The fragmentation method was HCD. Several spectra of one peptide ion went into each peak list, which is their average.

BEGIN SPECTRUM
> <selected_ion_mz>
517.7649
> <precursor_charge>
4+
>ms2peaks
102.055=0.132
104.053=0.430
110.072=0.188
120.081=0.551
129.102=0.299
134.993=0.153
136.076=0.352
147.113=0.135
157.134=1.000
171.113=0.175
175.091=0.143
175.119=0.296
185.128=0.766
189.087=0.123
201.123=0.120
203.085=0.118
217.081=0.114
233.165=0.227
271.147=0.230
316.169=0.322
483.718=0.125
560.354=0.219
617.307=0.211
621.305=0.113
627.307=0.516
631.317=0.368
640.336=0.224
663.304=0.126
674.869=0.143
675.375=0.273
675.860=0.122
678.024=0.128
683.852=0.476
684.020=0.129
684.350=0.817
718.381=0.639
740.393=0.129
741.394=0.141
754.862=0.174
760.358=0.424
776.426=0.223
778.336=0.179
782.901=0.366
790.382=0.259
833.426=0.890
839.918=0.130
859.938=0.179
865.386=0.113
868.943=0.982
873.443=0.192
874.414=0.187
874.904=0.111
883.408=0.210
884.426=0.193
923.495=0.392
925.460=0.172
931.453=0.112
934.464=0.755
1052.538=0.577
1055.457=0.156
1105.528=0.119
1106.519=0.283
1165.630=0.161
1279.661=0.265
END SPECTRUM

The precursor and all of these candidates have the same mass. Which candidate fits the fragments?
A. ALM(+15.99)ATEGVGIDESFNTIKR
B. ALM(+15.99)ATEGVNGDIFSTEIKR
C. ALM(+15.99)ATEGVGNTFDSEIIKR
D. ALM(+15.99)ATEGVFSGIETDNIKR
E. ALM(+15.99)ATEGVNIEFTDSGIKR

The answer is E, ALM(+15.99)ATEGVNIEFTDSGIKR. Number of matched b and y ions: 8 for A, 9 for B, 8 for C, 8 for D and 14 for E.

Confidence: 0.99
Interpreted peaks:
imm E: 102.055
imm M: 104.053
imm F: 120.081
a2: 157.134
internal GI: 171.113
y1: 175.119
b2: 185.128
internal TD-CO: 189.087
internal TD: 217.081
y5: 560.354
y11++: 640.336
y6: 675.375
y13++: 718.381
y7: 776.426
y14++: 782.901
y15++: 833.426
y16-H2O++: 859.938
y16++: 868.943
y8: 923.495
y9: 1052.538
y10: 1165.630
y11: 1279.661